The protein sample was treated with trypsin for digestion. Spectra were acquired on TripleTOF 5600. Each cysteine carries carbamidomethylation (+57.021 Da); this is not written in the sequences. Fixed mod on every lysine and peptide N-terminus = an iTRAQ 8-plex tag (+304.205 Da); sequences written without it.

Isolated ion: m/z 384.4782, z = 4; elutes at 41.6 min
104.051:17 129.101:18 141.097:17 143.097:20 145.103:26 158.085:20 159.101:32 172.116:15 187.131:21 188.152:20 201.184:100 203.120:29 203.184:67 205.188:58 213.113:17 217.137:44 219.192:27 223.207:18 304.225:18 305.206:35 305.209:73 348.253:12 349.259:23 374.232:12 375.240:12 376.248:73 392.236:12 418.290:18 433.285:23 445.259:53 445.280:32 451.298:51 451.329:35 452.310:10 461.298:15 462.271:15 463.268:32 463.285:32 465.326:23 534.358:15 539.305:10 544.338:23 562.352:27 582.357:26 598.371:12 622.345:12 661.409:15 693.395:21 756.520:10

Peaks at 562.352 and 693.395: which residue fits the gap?
The peaks are 131.043 apart, matching methionine (M) with residue mass 131.040.

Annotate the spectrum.
ion	m/z
y2 +MK	582.357
b1 +A	376.248
b2 +S	463.285
b3 +V	562.352
b4 +M	693.395
b2-H2O	445.280
b3-H2O	544.338
a1	348.253
a3	534.358
immonium M	104.051

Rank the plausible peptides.
ASVMLFMK
Confidence: 0.98
Competing matches: nothing close

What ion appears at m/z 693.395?
It is b4 at m/z 693.395: the first 4 residues (ASVM), charge 1+.